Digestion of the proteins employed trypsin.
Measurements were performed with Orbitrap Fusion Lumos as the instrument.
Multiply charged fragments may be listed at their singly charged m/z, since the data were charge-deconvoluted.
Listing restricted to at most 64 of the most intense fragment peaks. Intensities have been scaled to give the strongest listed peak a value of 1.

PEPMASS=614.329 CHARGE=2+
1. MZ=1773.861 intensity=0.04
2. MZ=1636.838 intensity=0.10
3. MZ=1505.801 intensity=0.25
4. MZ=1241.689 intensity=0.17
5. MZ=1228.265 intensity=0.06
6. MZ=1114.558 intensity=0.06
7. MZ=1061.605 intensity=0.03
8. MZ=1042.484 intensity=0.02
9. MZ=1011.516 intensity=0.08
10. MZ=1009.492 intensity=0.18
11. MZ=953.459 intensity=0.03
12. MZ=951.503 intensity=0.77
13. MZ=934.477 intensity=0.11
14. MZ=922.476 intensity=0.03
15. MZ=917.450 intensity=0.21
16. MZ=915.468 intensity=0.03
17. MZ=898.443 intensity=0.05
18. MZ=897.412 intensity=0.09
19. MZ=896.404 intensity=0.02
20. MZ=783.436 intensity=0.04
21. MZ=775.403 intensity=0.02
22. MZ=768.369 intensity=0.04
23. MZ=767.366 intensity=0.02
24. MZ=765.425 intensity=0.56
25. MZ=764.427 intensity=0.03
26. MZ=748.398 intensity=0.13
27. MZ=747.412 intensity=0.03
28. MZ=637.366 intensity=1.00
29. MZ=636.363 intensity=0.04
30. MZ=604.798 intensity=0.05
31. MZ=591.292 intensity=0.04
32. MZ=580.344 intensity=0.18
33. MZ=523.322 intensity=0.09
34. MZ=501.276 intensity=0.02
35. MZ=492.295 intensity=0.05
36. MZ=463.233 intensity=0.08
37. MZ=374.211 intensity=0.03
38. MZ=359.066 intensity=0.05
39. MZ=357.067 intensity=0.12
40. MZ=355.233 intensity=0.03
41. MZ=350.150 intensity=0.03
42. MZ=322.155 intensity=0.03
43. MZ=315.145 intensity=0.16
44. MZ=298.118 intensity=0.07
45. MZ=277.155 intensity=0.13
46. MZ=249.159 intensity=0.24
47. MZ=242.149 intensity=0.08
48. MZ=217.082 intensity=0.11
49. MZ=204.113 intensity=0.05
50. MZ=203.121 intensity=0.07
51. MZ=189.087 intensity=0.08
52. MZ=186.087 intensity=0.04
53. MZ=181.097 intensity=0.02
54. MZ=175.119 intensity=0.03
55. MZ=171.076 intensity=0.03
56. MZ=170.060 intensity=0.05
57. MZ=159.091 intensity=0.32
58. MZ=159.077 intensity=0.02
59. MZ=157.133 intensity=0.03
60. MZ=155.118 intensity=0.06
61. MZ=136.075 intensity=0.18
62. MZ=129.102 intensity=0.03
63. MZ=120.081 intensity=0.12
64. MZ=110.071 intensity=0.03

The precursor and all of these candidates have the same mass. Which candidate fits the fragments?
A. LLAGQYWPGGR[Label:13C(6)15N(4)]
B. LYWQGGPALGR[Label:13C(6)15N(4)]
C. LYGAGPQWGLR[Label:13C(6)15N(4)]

Answer: B

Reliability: confident
Ions assigned: {"242.149": "y2+", "355.233": "y3+", "523.322": "y5+", "580.344": "y6+", "637.366": "y7+", "765.425": "y8+", "951.503": "y9+", "1114.558": "y10+", "277.155": "b2+", "463.233": "b3+", "591.292": "b4+", "748.398": "y8-NH3+", "934.477": "y9-NH3+", "249.159": "a2+", "186.087": "internal QG", "315.145": "internal WQ", "322.155": "internal YW-CO", "350.150": "internal YW", "136.075": "immonium Y", "159.091": "immonium W"}